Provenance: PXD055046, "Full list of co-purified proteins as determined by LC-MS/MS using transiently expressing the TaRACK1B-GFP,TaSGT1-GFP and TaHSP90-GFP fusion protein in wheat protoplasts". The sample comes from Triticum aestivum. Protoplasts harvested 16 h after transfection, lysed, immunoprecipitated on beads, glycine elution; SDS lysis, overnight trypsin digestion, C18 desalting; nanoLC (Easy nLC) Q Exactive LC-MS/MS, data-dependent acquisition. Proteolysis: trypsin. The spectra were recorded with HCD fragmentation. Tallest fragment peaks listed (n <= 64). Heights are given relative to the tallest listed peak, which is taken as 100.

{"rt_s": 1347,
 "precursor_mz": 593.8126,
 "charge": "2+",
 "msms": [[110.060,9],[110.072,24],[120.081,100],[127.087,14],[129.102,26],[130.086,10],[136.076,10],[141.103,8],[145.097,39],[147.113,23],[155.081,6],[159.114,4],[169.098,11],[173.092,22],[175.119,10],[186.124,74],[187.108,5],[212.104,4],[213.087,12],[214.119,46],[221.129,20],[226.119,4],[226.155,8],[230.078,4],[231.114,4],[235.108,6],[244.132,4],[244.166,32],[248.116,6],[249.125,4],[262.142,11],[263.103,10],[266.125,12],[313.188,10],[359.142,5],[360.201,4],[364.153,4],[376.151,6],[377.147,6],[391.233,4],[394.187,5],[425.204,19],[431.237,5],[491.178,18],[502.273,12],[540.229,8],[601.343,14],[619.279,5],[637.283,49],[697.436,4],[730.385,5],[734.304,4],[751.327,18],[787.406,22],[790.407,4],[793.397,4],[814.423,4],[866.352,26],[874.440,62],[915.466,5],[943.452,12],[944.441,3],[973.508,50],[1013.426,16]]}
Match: NVVSGEVAAAGGR
P(correct): 0.99
Modifications: none
Chemical formula: C48H83N17O18
Theoretical neutral mass: 1185.6102 Da
Intensity explained: 32%
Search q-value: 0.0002
Fragment ions: 175.119 (y1), 360.201 (y4), 431.237 (y5), 502.273 (y6), 601.343 (y7), 730.385 (y8), 787.406 (y9), 874.440 (y10), 973.508 (y11), 214.119 (b2), 313.188 (b3), 186.124 (a2)
Likely interfering peptide: ATFDNPDYDK (2+), giving 147.113 (y1), 173.092 (b2), 262.142 (y2), 425.204 (y3), 540.229 (y4), 637.283 (y5), 751.327 (y6), 866.352 (y7), 1013.426 (y8)